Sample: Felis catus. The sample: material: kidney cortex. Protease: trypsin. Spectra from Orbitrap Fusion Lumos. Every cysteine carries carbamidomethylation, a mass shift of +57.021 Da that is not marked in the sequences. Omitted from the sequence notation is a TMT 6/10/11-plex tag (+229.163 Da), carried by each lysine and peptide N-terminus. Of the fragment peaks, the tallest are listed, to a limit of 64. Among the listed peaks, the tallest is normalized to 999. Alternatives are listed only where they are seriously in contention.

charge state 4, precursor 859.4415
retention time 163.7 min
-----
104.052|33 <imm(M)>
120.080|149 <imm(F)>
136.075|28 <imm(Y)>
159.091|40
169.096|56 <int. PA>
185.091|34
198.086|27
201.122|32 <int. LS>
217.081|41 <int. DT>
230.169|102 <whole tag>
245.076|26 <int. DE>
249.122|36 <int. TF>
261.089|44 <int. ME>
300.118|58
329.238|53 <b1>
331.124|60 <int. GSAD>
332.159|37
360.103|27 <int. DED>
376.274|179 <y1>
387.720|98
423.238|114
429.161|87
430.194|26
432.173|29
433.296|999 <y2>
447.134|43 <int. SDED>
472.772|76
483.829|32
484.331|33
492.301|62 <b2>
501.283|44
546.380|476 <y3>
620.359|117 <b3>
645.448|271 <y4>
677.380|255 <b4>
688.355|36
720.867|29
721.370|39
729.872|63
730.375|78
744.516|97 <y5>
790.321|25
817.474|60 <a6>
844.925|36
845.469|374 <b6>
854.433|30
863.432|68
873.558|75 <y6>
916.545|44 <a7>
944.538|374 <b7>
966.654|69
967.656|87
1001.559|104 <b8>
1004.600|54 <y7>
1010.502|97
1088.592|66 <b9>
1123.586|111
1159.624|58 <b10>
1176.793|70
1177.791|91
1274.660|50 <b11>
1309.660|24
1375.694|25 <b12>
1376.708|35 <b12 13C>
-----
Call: VYQGPAVGSADTTFTLSDEDFMEVVLGK
Confidence: 99%
Modified residues: only the fixed ones | Elemental formula: C148[13C]8H242N32[15N]2O50S | Calculated monoisotopic mass: 3433.7369 Da | Precursor mass error: +0.0 ppm | Explained intensity: 73% | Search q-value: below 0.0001 | Precursor neutral mass: 3433.737 Da | Stretches of unproven order: P5-A6, T13-F21